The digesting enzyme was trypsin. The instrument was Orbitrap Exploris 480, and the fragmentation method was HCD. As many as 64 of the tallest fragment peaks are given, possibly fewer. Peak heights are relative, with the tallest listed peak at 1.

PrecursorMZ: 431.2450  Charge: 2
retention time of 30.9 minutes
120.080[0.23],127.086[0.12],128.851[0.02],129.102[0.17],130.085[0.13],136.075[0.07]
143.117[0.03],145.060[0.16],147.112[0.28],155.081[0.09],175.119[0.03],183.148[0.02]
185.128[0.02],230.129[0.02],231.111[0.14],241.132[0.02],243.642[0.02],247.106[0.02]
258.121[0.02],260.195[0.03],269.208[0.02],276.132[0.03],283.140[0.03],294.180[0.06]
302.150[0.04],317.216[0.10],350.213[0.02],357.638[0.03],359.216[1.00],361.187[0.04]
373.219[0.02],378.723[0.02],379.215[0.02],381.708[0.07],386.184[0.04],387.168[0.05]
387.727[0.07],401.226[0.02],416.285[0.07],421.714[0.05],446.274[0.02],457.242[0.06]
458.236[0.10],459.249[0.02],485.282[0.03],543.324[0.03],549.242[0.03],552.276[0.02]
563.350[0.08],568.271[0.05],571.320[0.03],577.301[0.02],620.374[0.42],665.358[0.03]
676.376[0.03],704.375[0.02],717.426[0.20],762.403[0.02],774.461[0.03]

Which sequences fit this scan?
1) SGPGFVGIK	0.99

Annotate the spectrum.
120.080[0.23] [imm(F)],127.086[0.12] [internal GP-CO],128.851[0.02] [n/a],129.102[0.17] [y1-H2O],130.085[0.13] [y1-NH3],136.075[0.07] [n/a]
143.117[0.03] [n/a],145.060[0.16] [b2],147.112[0.28] [y1],155.081[0.09] [internal GP],175.119[0.03] [n/a],183.148[0.02] [n/a]
185.128[0.02] [n/a],230.129[0.02] [n/a],231.111[0.14] [n/a],241.132[0.02] [n/a],243.642[0.02] [n/a],247.106[0.02] [n/a]
258.121[0.02] [n/a],260.195[0.03] [y2],269.208[0.02] [n/a],276.132[0.03] [n/a],283.140[0.03] [n/a],294.180[0.06] [n/a]
302.150[0.04] [internal PGF],317.216[0.10] [y3],350.213[0.02] [n/a],357.638[0.03] [n/a],359.216[1.00] [y7++],361.187[0.04] [internal GFVG]
373.219[0.02] [n/a],378.723[0.02] [n/a],379.215[0.02] [y8-NH3++],381.708[0.07] [n/a],386.184[0.04] [n/a],387.168[0.05] [n/a]
387.727[0.07] [y8++],401.226[0.02] [n/a],416.285[0.07] [y4],421.714[0.05] [n/a],446.274[0.02] [n/a],457.242[0.06] [n/a]
458.236[0.10] [internal PGFVG],459.249[0.02] [n/a],485.282[0.03] [n/a],543.324[0.03] [n/a],549.242[0.03] [n/a],552.276[0.02] [n/a]
563.350[0.08] [y5],568.271[0.05] [n/a],571.320[0.03] [internal PGFVGI],577.301[0.02] [n/a],620.374[0.42] [y6],665.358[0.03] [n/a]
676.376[0.03] [n/a],704.375[0.02] [n/a],717.426[0.20] [y7],762.403[0.02] [n/a],774.461[0.03] [n/a]

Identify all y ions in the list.
y1, y2, y3, y4, y5, y6, y7 and y8.

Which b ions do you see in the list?
b2.

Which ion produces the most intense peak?
That's y7++ at m/z 359.216, in other words the last 7 residues (PGFVGIK), charge 2+.

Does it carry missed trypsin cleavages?
Count: 0.